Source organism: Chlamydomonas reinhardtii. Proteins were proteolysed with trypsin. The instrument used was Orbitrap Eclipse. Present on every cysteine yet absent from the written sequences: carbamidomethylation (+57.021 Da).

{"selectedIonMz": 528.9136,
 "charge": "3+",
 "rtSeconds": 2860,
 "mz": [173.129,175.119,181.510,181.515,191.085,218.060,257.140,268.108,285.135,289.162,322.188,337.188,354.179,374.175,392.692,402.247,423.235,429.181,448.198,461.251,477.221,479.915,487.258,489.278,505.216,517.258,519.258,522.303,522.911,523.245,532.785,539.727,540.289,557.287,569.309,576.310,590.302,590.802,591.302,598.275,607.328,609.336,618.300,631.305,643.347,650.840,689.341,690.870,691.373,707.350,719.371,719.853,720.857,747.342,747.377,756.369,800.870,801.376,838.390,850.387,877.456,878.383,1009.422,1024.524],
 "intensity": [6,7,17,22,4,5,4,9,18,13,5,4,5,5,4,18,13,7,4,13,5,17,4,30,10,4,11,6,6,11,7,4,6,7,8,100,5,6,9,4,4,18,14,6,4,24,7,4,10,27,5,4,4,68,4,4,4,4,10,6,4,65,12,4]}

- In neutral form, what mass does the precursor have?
  Evaluating 3 × (m/z − 1.00728) gives 1583.719 Da.

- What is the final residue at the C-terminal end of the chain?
  R, arginine.

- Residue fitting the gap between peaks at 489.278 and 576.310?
  Taking the difference yields 87.032, in agreement with serine (S), residue mass 87.032.

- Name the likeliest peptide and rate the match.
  {"[-17.0265]-QQQHLEMMSSLNR": 0.99}

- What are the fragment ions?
  175.119 y1; 289.162 y2; 402.247 y3; 489.278 y4; 576.310 y5; 707.350 y6; 354.179 y6++; 838.390 y7; 505.216 b4; 618.300 b5; 747.342 b6; 374.175 b6++; 878.383 b7; 1009.422 b8; 689.341 y6-H2O; 539.727 b9-H2O++; 477.221 a4; 590.302 a5; 850.387 a7; 522.911 parent-H2O+++; 523.245 parent-H2O+++ M+1